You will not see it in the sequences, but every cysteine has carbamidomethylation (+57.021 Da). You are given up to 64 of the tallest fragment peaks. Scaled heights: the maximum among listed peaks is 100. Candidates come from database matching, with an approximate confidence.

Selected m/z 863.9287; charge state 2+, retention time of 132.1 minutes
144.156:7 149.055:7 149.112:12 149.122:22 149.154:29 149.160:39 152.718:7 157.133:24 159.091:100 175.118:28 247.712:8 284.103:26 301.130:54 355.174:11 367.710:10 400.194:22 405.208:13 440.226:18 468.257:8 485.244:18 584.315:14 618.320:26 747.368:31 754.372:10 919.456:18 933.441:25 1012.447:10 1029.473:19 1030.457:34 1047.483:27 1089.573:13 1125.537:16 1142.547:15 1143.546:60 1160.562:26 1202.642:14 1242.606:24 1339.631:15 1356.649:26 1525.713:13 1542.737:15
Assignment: AIWNVIN[Ammonia-loss]WENVTER, probability 70%
Precursor neutral mass: 1725.843 Da
Ions assigned:
mz,ion
159.091,Imm-W
1143.546,y9+
301.130,WN internal
1030.457,y8+
747.368,y6+
175.118,y1+
284.103,N[Ammonia-loss]W internal
618.320,y5+
1356.649,y11+
933.441,y7+
157.133,a2+
1242.606,y10+
400.194,WNV internal
485.244,b4+
1125.537,y9-H2O+
1339.631,y11-NH3+
1542.737,y12+
584.315,b5+
405.208,y3+
1525.713,y12-NH3+
1012.447,y8-H2O+

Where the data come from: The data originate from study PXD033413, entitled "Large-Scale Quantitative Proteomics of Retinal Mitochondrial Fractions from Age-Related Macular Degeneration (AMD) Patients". The biological material was derived from Homo sapiens. Experimental condition: material: retinal pigment epithelium, organelle-enriched fraction; clinical group: early AMD (Minnesota Grading System stage 2). Peptides were produced with trypsin as the protease. The measurements were made on Orbitrap Fusion Lumos.